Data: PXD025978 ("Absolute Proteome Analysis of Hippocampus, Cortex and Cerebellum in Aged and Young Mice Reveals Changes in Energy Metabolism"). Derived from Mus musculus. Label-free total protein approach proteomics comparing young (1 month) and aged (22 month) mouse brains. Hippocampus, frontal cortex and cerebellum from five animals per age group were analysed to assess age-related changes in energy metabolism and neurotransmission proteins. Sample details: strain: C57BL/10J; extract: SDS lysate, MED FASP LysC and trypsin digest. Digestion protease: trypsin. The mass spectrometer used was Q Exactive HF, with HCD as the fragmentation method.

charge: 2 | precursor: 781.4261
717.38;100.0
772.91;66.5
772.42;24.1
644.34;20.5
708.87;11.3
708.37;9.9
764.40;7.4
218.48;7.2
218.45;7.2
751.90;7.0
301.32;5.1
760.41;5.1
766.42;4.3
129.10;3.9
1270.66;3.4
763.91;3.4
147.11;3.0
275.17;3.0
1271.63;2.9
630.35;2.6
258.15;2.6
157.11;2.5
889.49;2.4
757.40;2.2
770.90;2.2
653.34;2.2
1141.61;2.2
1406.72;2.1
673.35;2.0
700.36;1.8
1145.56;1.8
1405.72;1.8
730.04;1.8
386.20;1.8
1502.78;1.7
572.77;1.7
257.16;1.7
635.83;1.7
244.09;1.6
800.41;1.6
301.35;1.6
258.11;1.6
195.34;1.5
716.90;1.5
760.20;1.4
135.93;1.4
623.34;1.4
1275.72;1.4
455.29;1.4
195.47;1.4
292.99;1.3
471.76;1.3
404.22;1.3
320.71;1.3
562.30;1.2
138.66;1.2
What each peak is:
y_1 +K: 147.11
y_2 +Q: 275.17
y_3 +E: 404.22
y_8: 889.49
y_12: 1405.72
b_5: 673.35
b_6 +V: 772.42
b_11++: 644.34
b_12++ +Q: 708.37
y_1-H2O: 129.10
y_2-H2O: 257.16
y_2-NH3: 258.15
y_3-H2O: 386.20
b_10-NH3: 1141.61
b_11-NH3: 1270.66
b_11-NH3++: 635.83
prec-NH3++: 772.91
b_12++ isotope: 708.87
y_12 isotope: 1406.72
Best candidate: RSSWRVVSSIEQK
ID confidence: 0.99
Alternative assignments: -
Matched intensity: 46%
Backbone bonds with an ion: 6 of 12
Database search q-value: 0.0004
Measured neutral mass: 1560.838 Da
Order taken from the database: S2-R5, V7-I10